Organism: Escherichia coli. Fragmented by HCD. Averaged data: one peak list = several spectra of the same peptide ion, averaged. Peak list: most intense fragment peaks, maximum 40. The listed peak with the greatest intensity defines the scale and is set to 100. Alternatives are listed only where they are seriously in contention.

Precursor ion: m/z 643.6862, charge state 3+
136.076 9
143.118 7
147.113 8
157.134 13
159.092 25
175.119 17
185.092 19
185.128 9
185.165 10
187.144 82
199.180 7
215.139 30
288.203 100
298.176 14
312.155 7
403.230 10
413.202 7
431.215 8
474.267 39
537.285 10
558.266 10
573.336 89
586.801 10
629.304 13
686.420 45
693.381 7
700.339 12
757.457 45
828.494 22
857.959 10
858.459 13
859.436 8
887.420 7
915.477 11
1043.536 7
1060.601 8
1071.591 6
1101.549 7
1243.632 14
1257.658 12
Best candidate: TLDTIKGEGWAAIVADLR (99%)
Modifications: none
Explained intensity: 81%
Protein match: Ancillary SecYEG translocon subunit (yfgM, P76576)
Protein positions: 147-164
Species: Escherichia coli
Explained peaks: 157.134 = internal AI-CO | 159.092 = imm W | 175.119 = y1+ | 185.128 = internal AI | 187.144 = a2+ | 215.139 = b2+ | 288.203 = y2+ | 312.155 = b3-H2O+ | 403.230 = y3+ | 413.202 = b4-H2O+ | 431.215 = b4+ | 474.267 = y4+ | 573.336 = y5+ | 586.801 = b11++ | 686.420 = y6+ | 693.381 = y13++ | 757.457 = y7+ | 828.494 = y8+ | 857.959 = y16++ | 858.459 = b8+ | 915.477 = b9+ | 1071.591 = y10+ | 1101.549 = b10+ | 1243.632 = b12+ | 1257.658 = y12+